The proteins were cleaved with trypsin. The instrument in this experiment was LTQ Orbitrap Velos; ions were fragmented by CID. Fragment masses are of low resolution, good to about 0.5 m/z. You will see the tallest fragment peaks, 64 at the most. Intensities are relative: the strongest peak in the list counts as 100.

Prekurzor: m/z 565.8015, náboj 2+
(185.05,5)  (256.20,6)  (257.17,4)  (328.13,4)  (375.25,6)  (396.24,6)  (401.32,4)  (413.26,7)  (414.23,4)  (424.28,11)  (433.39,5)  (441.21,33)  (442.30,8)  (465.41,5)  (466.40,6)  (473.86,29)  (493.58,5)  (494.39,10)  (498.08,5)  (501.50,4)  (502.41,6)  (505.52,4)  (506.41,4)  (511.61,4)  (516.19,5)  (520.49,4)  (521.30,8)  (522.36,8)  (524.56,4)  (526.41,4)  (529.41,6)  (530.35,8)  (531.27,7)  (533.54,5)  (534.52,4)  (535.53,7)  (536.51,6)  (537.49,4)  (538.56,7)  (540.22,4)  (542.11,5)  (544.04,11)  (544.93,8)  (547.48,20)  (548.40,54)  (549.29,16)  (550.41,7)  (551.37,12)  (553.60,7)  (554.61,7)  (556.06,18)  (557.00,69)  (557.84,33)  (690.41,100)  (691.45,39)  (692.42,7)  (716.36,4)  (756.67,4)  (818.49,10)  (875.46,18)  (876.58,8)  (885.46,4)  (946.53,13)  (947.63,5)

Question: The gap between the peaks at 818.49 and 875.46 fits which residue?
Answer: Gap: 56.97 | Match: glycine (G) | Residue mass: 57.02

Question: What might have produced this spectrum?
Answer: ALAGQPAFEAR (99%)

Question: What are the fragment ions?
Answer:
* 256.20 = b3
* 375.25 = y3
* 413.26 = a5
* 424.28 = b5-17
* 441.21 = b5
* 442.30 = b5 iso1
* 473.86 = y9^2
* 522.36 = y4
* 530.35 = y10^2
* 557.00 = precursor-18^2
* 690.41 = y6
* 691.45 = y6 iso1
* 818.49 = y7
* 875.46 = y8
* 876.58 = y8 iso1
* 885.46 = b9
* 946.53 = y9
* 947.63 = y9 iso1

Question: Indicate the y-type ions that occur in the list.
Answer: y3, y4, y6, y7, y8, y9 and y10.